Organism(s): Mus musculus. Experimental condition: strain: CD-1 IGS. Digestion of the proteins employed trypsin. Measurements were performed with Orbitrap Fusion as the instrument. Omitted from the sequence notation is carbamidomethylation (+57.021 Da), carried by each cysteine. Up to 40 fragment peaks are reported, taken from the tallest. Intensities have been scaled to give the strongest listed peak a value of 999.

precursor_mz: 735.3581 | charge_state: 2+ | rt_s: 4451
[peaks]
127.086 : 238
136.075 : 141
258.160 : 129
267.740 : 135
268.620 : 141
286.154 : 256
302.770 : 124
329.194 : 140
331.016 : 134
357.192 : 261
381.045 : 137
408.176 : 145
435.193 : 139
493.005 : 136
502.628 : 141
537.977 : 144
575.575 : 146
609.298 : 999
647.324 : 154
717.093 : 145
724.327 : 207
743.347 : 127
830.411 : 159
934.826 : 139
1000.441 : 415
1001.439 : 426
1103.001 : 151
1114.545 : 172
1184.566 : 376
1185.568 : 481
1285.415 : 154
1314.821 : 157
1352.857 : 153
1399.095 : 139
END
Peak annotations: 609.298: y5; 724.327: y6 +D; 1000.441: y8 +FE; 1184.566: y10 +AL; 286.154: b2 +VW; 357.192: b3 +A; 258.160: a2; 329.194: a3; 136.075: immonium Y; 1001.439: y8 M+1; 1185.568: y10 M+1
Rank 1: VWALFEDPYSSR (good)
Elemental formula: C69H96N16O20 | Calculated monoisotopic mass: 1468.6987 Da | Cleavages seen: 5 of 11 | Precursor neutral mass: 1468.702 Da | Stretches of unproven order: V1-W2, F5-E6, P8-R12